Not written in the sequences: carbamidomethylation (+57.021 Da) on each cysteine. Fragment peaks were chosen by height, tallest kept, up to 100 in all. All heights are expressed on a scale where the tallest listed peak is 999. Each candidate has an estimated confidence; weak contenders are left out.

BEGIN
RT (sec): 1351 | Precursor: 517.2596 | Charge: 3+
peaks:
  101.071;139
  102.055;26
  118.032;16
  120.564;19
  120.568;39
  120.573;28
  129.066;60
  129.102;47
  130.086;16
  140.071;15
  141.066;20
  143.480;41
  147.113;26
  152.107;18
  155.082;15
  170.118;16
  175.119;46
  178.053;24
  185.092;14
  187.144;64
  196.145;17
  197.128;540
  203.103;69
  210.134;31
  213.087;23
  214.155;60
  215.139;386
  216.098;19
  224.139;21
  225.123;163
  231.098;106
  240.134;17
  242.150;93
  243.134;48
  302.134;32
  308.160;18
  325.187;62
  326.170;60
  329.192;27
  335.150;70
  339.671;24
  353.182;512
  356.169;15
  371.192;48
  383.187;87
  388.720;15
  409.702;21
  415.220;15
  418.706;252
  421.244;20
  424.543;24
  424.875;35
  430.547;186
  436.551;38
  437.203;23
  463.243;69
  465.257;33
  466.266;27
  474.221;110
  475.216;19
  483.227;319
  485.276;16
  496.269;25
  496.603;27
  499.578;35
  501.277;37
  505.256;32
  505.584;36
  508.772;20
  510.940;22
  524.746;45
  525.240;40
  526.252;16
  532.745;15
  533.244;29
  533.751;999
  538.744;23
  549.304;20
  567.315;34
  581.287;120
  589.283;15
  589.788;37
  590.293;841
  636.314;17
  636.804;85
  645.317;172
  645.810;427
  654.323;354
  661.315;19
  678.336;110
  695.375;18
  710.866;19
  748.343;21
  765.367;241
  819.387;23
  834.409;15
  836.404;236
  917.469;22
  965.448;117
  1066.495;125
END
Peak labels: y1 at 175.119, y2 at 335.150, y3 at 463.243, y5 at 678.336, y5++ at 339.671, y6 at 765.367, y6++ at 383.187, y7 at 836.404, y7++ at 418.706, y8 at 965.448, y8++ at 483.227, y9 at 1066.495, y9++ at 533.751, y10++ at 590.293, y11++ at 654.323, y11+++ at 436.551, y12++ at 710.866, b2 at 243.134, b3 at 371.192, y5-NH3 at 661.315, y6-NH3 at 748.343, y7-H2O++ at 409.702, y8-H2O++ at 474.221, y9-H2O++ at 524.746, y9-NH3++ at 525.240, y10-H2O++ at 581.287, y11-H2O++ at 645.317, y11-NH3++ at 645.810, b2-H2O at 225.123, b3-H2O at 353.182, b4-H2O at 466.266, b5-H2O at 567.315, a1 at 102.055, a2 at 215.139, internal TE-CO at 203.103, internal TE-H2O at 213.087, internal LQ-CO at 214.155, internal SQ at 216.098, internal TE at 231.098, internal LQ at 242.150, internal TEA at 302.134, internal LTEA at 415.220, imm. Q at 101.071
First choice: ELQLTEASSQKCR
Est. probability: 0.99
Formula: C62H108N20O24S
Calculated mass: 1548.7566 Da
Precursor error: +0.2 ppm
Bond coverage: 11 of 12
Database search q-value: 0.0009
Protein match: Mitotic chromosome and X-chromosome-associated protein mix-1 (mix-1, Q09591)
Protein's organism: Caenorhabditis elegans
Residues the ladder does not order: S9-Q10

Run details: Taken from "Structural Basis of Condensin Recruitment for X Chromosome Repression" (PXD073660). The origin of the sample is Caenorhabditis elegans. The proteins were cleaved with trypsin. The data come from Orbitrap Ascend.